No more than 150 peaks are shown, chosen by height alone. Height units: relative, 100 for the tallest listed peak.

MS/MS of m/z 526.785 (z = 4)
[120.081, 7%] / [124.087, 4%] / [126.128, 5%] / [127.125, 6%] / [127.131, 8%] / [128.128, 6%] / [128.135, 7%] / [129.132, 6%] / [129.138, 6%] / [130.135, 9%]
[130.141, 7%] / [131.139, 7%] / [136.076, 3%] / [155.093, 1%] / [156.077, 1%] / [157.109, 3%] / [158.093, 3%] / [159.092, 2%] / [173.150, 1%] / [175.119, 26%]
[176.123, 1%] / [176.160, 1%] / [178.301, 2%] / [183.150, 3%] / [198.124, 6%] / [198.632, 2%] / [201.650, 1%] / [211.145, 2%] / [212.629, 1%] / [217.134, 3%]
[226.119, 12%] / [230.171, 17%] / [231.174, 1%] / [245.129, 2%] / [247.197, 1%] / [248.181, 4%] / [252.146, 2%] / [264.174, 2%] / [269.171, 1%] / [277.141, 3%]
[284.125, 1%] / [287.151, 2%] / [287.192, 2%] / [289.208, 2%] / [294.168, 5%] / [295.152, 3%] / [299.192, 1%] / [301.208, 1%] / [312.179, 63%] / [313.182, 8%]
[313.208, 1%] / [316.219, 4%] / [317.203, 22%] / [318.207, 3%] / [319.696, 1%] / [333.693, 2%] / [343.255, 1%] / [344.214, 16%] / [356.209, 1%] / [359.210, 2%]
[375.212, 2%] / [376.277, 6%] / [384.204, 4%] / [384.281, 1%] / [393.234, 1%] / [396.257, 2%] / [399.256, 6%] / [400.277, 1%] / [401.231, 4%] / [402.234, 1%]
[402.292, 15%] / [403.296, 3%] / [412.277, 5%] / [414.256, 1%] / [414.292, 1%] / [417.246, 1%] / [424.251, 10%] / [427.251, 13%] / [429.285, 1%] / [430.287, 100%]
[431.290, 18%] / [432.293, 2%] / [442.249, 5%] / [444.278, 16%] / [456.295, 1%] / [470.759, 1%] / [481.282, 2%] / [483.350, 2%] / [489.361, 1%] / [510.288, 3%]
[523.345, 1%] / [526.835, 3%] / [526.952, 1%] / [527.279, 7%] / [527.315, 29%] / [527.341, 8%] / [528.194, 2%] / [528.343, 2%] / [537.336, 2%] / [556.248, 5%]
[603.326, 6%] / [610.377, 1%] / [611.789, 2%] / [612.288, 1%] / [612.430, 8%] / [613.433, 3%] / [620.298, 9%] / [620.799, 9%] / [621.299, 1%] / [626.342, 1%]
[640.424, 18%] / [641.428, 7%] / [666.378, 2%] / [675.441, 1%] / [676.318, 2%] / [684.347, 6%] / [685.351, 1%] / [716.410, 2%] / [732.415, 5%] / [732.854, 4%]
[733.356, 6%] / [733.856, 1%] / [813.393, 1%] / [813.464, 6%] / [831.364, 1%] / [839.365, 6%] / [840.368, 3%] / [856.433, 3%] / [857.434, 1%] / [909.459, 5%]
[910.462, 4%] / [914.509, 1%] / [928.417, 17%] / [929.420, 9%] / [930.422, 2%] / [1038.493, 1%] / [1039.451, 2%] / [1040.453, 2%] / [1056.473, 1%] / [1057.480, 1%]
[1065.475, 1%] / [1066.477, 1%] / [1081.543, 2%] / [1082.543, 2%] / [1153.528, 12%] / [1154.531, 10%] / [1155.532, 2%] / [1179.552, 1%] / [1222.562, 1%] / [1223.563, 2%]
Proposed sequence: [TMT6plex]-SIPIPQPFRPADEDHR
Assignment confidence: 99%
Other candidates: none found
PTMs: a TMT 6/10/11-plex tag on the N-terminus
Calculated monoisotopic mass: 2103.1064 Da
Share of listed intensity explained: 62%
Bonds covered: 8 of 15
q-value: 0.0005
From protein: Serine/threonine-protein kinase B-raf (Braf, P28028)
Residues: 322-337
Taxon: Mus musculus
Order taken from the database: P3-I4, P5-Q6, P7-R9, P10-D12, E13-D14
Peak annotations: {"120.081": "immonium F", "126.128": "reporter ion", "127.125": "reporter ion", "127.131": "reporter ion", "128.128": "reporter ion", "128.135": "reporter ion", "129.132": "reporter ion", "129.138": "reporter ion", "130.135": "reporter ion", "130.141": "reporter ion", "131.139": "reporter ion", "157.109": "y1-H2O", "158.093": "y1-NH3", "175.119": "y1", "176.123": "y1 iso1", "183.150": "int. IP-CO", "198.124": "int. PQ-CO", "211.145": "int. IP", "217.134": "int. PF-CO", "226.119": "int. PQ", "230.171": "cleaved tag", "231.174": "cleaved tag iso1", "245.129": "int. PF", "284.125": "int. PAD", "289.208": "a1", "294.168": "y2-H2O", "295.152": "y2-NH3", "312.179": "y2", "313.182": "y2 iso1", "317.203": "b1", "318.207": "b1 iso1", "401.231": "int. PFR", "402.234": "int. PFR iso1", "402.292": "a2", "403.296": "a2 iso1", "412.277": "b2-H2O", "430.287": "b2", "431.290": "b2 iso1", "432.293": "b2 iso2", "528.194": "int. PADED", "556.248": "y4", "611.789": "y10-NH3++", "612.288": "y10-NH3++ iso1", "612.430": "a4", "613.433": "a4 iso1", "620.298": "y10++", "620.799": "y10++ iso1", "621.299": "y10++ iso2", "626.342": "int. PQPFR", "640.424": "b4", "641.428": "b4 iso1", "684.347": "int. PFRPAD", "685.351": "int. PFRPAD iso1", "732.854": "y12++", "733.356": "y12++ iso1", "733.856": "y12++ iso2", "839.365": "y7", "840.368": "y7 iso1", "1222.562": "y10-NH3", "1223.563": "y10-NH3 iso1"}
Probably mixed in: [TMT6plex]-GHLETPIWIER/3 at m/z 527.30, with y3 417.246, b2 424.251, b3 537.336, y4 603.326, b4 666.378, y5 716.410, y6 813.464, y7 914.509

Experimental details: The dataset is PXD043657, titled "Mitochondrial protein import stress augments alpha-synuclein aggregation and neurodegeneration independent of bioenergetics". The material is from Mus musculus. Sample details: material: spinal cord, Triton X-100 insoluble fraction; extract: 0.5% Triton X-100 insoluble fraction. The protease used was trypsin. MS instrument: Orbitrap Fusion Lumos.